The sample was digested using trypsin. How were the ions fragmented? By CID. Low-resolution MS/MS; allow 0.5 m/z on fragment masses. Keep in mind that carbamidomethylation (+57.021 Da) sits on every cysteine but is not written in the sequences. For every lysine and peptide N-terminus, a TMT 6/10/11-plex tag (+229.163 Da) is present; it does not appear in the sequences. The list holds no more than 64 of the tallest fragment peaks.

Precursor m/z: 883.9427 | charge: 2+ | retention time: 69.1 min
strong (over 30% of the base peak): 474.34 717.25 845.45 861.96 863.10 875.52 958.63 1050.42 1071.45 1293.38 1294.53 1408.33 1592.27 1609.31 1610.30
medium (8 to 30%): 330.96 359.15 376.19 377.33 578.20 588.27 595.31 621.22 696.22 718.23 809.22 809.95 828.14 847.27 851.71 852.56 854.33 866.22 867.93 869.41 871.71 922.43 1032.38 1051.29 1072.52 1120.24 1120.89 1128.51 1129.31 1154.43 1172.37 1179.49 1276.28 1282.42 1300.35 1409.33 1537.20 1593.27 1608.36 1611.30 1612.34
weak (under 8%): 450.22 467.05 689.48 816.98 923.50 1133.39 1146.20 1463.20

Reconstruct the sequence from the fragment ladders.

A neutral mass of 1765.871 Da follows from the precursor at m/z 883.9427 with charge 2+.

y ladder as read from the C-terminus, with water plus a proton (19.018) as the base:
y(n) 467.05: +448.03 = a gap (residues unknown)
y(n) 595.31: +128.26 = Q
y(n) 696.22: +100.91 = T
y(n) 809.22: +113.00 = L/I
y(n) 922.43: +113.21 = L/I
y(n) 1050.42: +127.99 = Q
y(n) 1179.49: +129.07 = E
y(n) 1293.38: +113.89 = N
y(n) 1408.33: +114.95 = D
From the final y ion to the full peptide (MH+): 358.55 = E with the terminal +229.16

b ions, from the N-terminus, starting at a proton (1.007):
b1 359.15: +358.14 = E with the terminal +229.16
b2 474.34: +115.19 = D
b3 588.27: +113.93 = N
b4 717.25: +128.98 = E
b5 845.45: +128.20 = Q
b7 1071.45: +226.00 = a gap (could be E + P, or L/I + L/I, in either order)
b8 1172.37: +100.92 = T
b9 1300.35: +127.98 = Q
Last b -> MH+ - H2O (whole peptide): 448.52 = a gap (residues unknown)

The steps fix EDNEQLLTQ[gap 448.03], where a mass stands for residues that they leave open. L stands for leucine or isoleucine, which have the same mass.

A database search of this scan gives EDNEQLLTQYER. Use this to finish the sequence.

448.03: YER, 448.207 by calculation
Its calculated mass is 1765.869 Da, and the precursor gives 1765.871.

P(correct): 99%
Annotation:
  330.96 a1
  359.15 b1
  450.22 y3-NH3
  467.05 y3
  474.34 b2
  578.20 y4-NH3
  588.27 b3
  595.31 y4
  696.22 y5
  717.25 b4
  718.23 b4 iso1
  809.22 y6
  828.14 b5-NH3
  845.45 b5
  922.43 y7
  923.50 y7 iso1
  1032.38 y8-H2O
  1050.42 y8
  1051.29 y8 iso1
  1071.45 b7
  1072.52 b7 iso1
  1154.43 b8-H2O
  1172.37 b8
  1179.49 y9
  1282.42 b9-H2O
  1293.38 y10
  1294.53 y10 iso1
  1300.35 b9
  1408.33 y11
  1409.33 y11 iso1